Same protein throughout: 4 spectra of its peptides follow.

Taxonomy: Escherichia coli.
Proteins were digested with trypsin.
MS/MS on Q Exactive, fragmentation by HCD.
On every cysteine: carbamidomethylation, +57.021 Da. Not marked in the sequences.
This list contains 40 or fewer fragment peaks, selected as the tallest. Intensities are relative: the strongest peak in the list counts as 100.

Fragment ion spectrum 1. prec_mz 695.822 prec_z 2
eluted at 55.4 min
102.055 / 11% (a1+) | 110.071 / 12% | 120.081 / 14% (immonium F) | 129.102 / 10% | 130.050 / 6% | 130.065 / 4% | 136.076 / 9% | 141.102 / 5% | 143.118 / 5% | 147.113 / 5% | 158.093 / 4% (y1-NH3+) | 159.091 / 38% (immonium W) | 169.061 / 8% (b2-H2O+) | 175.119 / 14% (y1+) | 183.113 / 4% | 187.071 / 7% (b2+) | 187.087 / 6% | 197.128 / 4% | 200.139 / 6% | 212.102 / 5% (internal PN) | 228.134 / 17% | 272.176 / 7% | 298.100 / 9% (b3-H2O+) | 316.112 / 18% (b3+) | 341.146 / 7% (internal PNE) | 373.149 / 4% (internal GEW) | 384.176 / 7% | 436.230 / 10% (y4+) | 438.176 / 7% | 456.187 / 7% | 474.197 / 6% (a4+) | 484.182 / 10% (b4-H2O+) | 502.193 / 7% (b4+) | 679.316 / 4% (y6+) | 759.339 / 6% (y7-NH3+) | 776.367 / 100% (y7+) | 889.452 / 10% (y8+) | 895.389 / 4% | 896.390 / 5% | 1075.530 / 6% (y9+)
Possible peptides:
  EGEWIPNEFGGR	99%

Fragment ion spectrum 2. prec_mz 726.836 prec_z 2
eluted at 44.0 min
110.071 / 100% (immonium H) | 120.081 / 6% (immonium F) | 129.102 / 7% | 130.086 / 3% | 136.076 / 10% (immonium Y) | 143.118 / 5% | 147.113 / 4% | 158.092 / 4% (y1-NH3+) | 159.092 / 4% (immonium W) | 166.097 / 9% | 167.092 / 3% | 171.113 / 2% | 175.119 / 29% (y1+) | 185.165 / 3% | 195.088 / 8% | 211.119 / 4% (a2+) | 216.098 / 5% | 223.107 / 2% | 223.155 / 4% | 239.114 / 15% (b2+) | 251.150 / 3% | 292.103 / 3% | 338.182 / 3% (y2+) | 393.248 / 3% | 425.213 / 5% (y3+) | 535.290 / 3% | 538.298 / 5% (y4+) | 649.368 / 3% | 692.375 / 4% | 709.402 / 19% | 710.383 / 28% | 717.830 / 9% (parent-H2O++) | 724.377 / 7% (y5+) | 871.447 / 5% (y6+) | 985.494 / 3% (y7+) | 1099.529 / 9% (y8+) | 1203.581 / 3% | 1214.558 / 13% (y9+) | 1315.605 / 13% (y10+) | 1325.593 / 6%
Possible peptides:
  HTDNNFWLSYR	99%

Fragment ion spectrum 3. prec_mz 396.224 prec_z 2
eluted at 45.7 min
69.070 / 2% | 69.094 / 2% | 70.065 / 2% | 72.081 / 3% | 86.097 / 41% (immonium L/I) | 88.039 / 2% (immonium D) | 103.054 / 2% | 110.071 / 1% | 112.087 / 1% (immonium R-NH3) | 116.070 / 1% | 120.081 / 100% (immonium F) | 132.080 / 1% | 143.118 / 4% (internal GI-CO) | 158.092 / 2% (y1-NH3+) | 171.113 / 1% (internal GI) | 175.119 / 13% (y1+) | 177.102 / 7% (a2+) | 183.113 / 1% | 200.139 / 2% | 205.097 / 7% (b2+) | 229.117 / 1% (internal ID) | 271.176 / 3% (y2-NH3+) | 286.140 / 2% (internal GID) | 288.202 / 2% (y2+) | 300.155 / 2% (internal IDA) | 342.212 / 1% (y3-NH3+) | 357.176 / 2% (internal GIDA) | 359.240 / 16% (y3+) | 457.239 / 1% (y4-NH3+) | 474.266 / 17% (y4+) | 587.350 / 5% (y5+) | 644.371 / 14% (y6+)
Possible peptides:
  FGIDALR	99%

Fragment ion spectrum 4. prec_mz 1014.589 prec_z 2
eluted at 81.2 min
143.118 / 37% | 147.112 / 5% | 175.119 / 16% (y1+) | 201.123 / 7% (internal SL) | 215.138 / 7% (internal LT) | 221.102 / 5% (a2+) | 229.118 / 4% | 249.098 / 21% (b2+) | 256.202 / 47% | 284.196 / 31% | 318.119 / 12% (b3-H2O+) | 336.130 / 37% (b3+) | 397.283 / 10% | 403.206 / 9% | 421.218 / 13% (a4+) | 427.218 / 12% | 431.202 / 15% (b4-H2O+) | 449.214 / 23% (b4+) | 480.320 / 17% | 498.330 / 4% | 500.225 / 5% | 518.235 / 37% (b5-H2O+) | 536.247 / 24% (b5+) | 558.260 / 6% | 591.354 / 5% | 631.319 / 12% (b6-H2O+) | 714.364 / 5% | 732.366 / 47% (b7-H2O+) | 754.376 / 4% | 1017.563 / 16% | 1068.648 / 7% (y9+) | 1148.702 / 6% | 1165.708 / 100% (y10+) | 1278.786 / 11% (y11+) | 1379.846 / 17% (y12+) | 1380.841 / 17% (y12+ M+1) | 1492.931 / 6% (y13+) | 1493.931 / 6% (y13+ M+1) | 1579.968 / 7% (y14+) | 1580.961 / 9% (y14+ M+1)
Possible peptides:
  [-17.0265]-QHSLSLTLPPLATIWLVR	99%

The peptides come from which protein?
1,4-alpha-glucan branching enzyme GlgB (glgB, Q8X6X6).

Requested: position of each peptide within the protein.
HTDNNFWLSYR (256-266), FGIDALR (397-403), EGEWIPNEFGGR (419-430), QHSLSLTLPPLATIWLVR (708-725).

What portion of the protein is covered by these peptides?
Of 728 residues, they cover 48 (7%).